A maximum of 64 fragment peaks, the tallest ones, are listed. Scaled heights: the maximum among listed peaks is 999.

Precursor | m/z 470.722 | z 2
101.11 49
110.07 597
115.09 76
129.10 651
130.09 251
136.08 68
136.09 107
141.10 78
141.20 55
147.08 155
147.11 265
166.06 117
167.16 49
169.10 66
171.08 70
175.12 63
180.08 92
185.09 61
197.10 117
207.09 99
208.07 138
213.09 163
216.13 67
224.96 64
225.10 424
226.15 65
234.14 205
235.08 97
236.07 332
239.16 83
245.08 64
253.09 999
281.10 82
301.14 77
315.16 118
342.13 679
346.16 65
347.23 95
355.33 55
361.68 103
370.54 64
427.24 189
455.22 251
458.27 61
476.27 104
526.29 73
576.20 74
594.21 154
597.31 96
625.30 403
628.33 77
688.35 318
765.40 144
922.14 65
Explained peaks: 147.11 [y1], 234.14 [y2], 347.23 [y3], 476.27 [y4], 688.35 [y6], 253.09 [b2], 594.21 [b5], 129.10 [y1-H2O], 130.09 [y1-NH3], 216.13 [y2-H2O], 235.08 [b2-H2O], 576.20 [b5-H2O], 225.10 [a2], 185.09 [int. PD-CO], 213.09 [int. PD], 245.08 [int. DE], 342.13 [int. PDE], 101.11 [imm(K)], 110.07 [imm(H)]
Call: DHPDEISK
Reliability: 99%
PTMs: none | Calculated mass: 939.4298 Da | Bond coverage: 5 of 7 | Neutral mass: 939.429 Da

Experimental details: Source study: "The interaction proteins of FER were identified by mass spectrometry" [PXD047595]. The biological source of the sample is Arabidopsis thaliana. Conditions of this sample: genotype: FER-GFP transgenic; treatment: FER-GFP pull-down. The enzyme used for digestion was trypsin. Instrument: Q Exactive Plus (fragmentation by HCD).